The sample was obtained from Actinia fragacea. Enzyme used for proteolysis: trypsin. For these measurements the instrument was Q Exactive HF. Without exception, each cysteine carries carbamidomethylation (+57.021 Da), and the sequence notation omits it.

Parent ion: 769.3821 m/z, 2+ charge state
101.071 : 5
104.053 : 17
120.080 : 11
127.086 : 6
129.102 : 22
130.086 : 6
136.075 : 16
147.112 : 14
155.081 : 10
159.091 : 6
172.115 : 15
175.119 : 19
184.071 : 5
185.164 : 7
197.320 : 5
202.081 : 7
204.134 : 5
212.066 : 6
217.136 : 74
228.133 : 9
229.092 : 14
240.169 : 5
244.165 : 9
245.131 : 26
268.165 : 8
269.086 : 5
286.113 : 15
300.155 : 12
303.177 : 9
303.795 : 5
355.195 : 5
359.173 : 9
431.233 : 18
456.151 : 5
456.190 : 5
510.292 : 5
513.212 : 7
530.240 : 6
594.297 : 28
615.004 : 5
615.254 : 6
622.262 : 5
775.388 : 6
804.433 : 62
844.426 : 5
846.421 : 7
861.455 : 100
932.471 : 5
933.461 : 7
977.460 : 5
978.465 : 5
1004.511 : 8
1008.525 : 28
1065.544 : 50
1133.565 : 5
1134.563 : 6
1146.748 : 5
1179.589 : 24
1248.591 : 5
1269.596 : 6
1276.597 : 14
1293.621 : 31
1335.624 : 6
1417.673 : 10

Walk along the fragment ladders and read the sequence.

With m/z 769.3821 and charge 2+, the precursor has a neutral mass of 1536.750 Da.

y ladder as read from the C-terminus, with water plus a proton (19.018) as the base:
y1 175.119: +156.101 = R
y2 303.177: +128.058 = Q
y3 431.233: +128.056 = Q
y4 594.297: +163.064 = Y
y6 804.433: +210.136 = possibly L/I + P
y7 861.455: +57.022 = G
y8 1008.525: +147.070 = F
y9 1065.544: +57.019 = G
y10 1179.589: +114.045 = N
y11 1293.621: +114.032 = N
Taking the last y ion from MH+ leaves 244.14 = possibly F + P, or L/I + M

From the N-terminus, the b series, with one proton (1.007) as its origin:
b2 245.131: +244.124 = possibly F + P, or L/I + M
b3 359.173: +114.042 = N
b5 530.240: +171.067 = possibly G + N

Partial sequence: [244.124]NNGFG[210.136]YQQR.

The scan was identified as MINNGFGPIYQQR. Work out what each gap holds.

The gap of 244.124 is MI, calculated 244.125.
The gap of 210.136 is PI, calculated 210.137.
Its calculated mass is 1536.751 Da, and the precursor gives 1536.750.

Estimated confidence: confident
Labelled peaks: imm(Q) (101.071), imm(M) (104.053), imm(F) (120.080), int. GP-CO (127.086), imm(Y) (136.075), int. GP (155.081), y1 (175.119), a2 (217.136), int. IN (228.133), int. NN (229.092), b2 (245.131), int. GPI (268.165), int. NNG (286.113), y2 (303.177), b3 (359.173), y3 (431.233), b4-NH3 (456.190), b5-NH3 (513.212), b5 (530.240), y4 (594.297), y6 (804.433), y7-NH3 (844.426), y7 (861.455), y8 (1008.525), y9 (1065.544), y10 (1179.589), y11-NH3 (1276.597), y11 (1293.621)